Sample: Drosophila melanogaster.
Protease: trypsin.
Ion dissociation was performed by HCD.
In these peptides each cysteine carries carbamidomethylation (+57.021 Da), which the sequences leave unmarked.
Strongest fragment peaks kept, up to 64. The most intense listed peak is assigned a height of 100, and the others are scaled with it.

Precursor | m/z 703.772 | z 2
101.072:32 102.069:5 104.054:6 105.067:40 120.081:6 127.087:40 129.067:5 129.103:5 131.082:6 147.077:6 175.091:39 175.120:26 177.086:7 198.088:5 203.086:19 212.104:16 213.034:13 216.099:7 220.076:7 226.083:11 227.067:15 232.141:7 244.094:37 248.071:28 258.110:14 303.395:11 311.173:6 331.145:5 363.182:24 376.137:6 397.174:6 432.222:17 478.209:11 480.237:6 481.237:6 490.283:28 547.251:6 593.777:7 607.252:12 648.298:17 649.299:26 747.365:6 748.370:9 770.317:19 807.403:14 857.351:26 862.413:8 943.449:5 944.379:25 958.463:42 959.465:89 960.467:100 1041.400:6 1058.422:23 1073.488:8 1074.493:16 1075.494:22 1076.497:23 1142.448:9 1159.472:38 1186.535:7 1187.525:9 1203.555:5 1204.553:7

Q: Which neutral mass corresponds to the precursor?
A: 1405.529 Da, i.e. (m/z − 1.00728) × 2.

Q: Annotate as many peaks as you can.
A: y1 (175.12), y2 (232.14), y3 (363.18), y4 (478.21), y5 (607.25), y6 (770.32), y7 (857.35), y8 (944.38), y9 (1058.42), y10 (1159.47), b2 (248.07), y9-17 (1041.40), y10-17 (1142.45), a2 (220.08), imm. M (104.05)

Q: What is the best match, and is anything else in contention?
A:
- SCTNSSYEDMGR [0.99]

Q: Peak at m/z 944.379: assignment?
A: At m/z 944.379 the ion is y8, which denotes the last 8 residues (SSYEDMGR), charge 1+.

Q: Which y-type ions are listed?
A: y1, y2, y3, y4, y5, y6, y7, y8, y9 and y10.

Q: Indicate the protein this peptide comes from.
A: Aconitate hydratase, mitochondrial (mAcon1, Q9VIE8), residues 392 to 403 (not unique: other genes encoding it, 1).

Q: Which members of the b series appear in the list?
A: b2.